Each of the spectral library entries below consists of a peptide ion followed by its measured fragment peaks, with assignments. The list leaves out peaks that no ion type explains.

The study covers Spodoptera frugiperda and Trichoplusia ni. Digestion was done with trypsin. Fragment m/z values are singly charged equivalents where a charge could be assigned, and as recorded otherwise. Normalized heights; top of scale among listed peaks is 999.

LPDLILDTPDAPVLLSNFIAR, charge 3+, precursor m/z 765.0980
120.081 234 imm. F
169.134 417 internal PV-28
175.119 295 y1
183.150 69 a2
197.128 333 internal PV
199.181 111 internal LI-28
202.083 60 internal SN
211.144 28 b2
213.087 313 internal PD
227.176 81 internal LI
246.156 121 y2
284.124 133 internal PDA
310.212 139 internal PVL
326.171 281 b3
349.152 92 internal SNF
359.239 60 y3
411.262 88 a4
439.255 243 b4
462.233 72 internal LSNF
480.246 30 internal PDAPV
506.312 106 y4
524.344 137 a5
552.340 292 b5
620.354 238 y5
665.425 66 b6
667.364 58 internal PDLILD
690.354 27 y6-17
707.383 999 y6
780.453 134 b7
803.440 28 y7-17
820.466 882 y7
863.486 118 b8-18
881.499 240 b8
916.529 30 y8-17
933.551 772 y8
1032.621 190 y9
1093.586 126 b10
1129.671 340 y10
1146.604 57 b11-18
1164.616 338 b11
1261.668 110 b12
How sure: secure, 98%

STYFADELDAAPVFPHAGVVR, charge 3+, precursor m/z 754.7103
110.072 66 imm. H
120.081 251 imm. F
136.076 733 imm. Y
141.102 36 internal AP-28
143.081 54 internal AA
161.092 52 a2
169.097 37 internal AP
169.133 100 internal PV-28
171.076 62 b2-18
175.119 114 y1
187.071 103 internal AD
189.087 61 b2
197.128 170 internal PV
201.123 45 internal LD-28
215.139 57 internal EL-28
219.113 40 internal FA
229.118 51 internal LD
235.120 54 internal PH
243.134 116 internal EL
245.077 97 internal DE
258.109 42 internal DAA
300.155 65 internal LDA
316.115 67 internal ADE
334.140 311 b3-18
340.149 54 internal DEL-18
344.198 50 internal PVF
352.150 70 b3
358.160 50 internal DEL
430.277 46 y4
501.314 64 y5
638.374 153 y6
735.426 573 y7
882.496 257 y8
981.569 56 y9
1078.616 999 y10
1149.654 159 y11
1220.693 86 y12
1335.717 76 y13
How sure: secure, 99%